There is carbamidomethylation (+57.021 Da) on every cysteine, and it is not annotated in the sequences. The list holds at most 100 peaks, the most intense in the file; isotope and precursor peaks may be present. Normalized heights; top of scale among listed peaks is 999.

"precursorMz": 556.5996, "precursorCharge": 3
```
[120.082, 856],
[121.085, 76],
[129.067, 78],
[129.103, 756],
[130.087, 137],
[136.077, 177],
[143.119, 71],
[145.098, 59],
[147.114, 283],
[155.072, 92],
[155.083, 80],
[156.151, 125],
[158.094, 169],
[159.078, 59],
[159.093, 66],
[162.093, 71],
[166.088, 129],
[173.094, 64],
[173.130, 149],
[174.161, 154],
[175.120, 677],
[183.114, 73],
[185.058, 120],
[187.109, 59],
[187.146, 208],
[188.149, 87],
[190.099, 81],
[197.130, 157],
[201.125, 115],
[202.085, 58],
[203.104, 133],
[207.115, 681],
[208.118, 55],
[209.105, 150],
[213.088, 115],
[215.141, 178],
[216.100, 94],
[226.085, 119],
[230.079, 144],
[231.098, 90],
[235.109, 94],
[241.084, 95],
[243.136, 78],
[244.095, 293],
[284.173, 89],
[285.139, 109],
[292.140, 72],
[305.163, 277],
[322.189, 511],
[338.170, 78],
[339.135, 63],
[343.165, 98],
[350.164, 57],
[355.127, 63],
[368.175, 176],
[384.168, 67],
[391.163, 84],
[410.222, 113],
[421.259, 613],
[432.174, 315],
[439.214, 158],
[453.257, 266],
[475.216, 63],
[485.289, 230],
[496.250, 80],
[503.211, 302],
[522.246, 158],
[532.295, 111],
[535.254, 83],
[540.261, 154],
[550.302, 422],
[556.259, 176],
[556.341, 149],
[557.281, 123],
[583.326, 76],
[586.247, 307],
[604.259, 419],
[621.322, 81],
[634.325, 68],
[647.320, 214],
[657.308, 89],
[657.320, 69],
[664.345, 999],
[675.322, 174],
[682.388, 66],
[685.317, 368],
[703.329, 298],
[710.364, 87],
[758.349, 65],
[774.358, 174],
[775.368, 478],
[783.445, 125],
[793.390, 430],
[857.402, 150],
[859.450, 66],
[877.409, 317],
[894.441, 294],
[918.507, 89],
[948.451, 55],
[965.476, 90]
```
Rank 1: M[Oxidation]FHATVATENEVFR - 0.99
Modifications: oxidation on M1 | Calculated monoisotopic mass: 1666.7773 Da | Error: -0.2 ppm | Explained intensity: 58% | Backbone bonds with an ion: 11 of 13 | Observed mass: 1666.777 Da
Ions assigned: 175.120 [y1] | 322.189 [y2] | 421.259 [y3] | 550.302 [y4] | 664.345 [y5] | 793.390 [y6] | 894.441 [y7] | 965.476 [y8] | 432.174 [b3] | 503.211 [b4] | 604.259 [b5] | 703.329 [b6] | 774.358 [b7] | 158.094 [y1-NH3] | 305.163 [y2-NH3] | 532.295 [y4-H2O] | 647.320 [y5-NH3] | 877.409 [y7-NH3] | 439.214 [y7-NH3²⁺] | 948.451 [y8-NH3] | 368.175 [b3-CH4SO] | 540.261 [b5-CH4SO] | 586.247 [b5-H2O] | 685.317 [b6-H2O] | 343.165 [b6-H2O²⁺] | 710.364 [b7-CH4SO] | 857.402 [b8-H2O] | 475.216 [a4] | 145.098 [internal AT-CO] | 155.083 [internal AT-H2O] | 173.094 [internal AT] | 173.130 [internal TV-CO] | 183.114 [internal TV-H2O] | 201.125 [internal TV] | 203.104 [internal TE-CO] | 209.105 [internal HA] | 213.088 [internal TE-H2O] | 216.100 [internal EN-CO] | 226.085 [internal EN-H2O] | 231.098 [internal TE] | 244.095 [internal EN] | 285.139 [internal FH] | 120.082 [imm. F] | 121.085 [imm. F iso1]

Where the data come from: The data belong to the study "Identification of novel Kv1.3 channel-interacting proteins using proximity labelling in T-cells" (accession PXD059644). Source species: Homo sapiens. Proximity-labelling proteomics to find proteins interacting with the Kv1.3 potassium channel in Jurkat T cells. TurboID was fused to the N or C terminus of Kv1.3, or to a C-terminal fusion lacking the PDZ-binding motif, and stably expressed. Biotinylated proteins (streptavidin pull-down) and whole-cell proteomes were compared with untransduced control cells (n=3 per group). Conditions of this sample: strain: Jurkat clone E6-1; material: cells; medium: RPMI-1640 with 10% FBS. Cleaved with trypsin. The instrument used was Q Exactive. Peaks come from MaxQuant's processed lists, in which most multiply charged fragments are given as 1+.